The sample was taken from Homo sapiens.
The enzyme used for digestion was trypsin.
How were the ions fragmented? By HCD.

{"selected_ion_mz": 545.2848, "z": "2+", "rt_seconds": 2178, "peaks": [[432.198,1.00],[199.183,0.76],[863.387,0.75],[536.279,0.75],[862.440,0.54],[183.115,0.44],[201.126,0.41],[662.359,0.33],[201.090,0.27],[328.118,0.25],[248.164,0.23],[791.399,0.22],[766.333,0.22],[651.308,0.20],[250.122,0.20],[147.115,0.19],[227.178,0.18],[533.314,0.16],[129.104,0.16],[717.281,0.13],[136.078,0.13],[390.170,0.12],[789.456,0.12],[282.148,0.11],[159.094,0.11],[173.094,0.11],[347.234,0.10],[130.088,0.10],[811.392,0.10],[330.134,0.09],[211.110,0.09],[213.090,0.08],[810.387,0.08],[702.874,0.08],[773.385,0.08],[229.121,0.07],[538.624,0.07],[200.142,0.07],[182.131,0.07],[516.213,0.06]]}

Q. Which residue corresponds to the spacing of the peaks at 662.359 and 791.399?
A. gap=129.040; residue=glutamate (E); residue mass=129.043

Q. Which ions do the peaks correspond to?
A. [(147.12, "y1+"), (248.16, "y2+"), (347.23, "y3+"), (533.31, "y4+"), (662.36, "y5+"), (791.40, "y6+"), (862.44, "y7+"), (129.10, "y1-H2O+"), (130.09, "y1-NH3+"), (773.39, "y6-H2O+"), (211.11, "b2-NH3+"), (282.15, "b3-NH3+"), (200.14, "a2+"), (536.28, "prec-H2O++"), (330.13, "int(AEE)"), (516.21, "int(AEEW)"), (159.09, "imm. W")]

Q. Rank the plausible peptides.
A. QVAEEWVTK, probability 0.99

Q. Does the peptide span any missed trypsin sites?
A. No site was missed.

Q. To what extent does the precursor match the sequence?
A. We calculate m/z 545.2824, so the error is +4.4 ppm.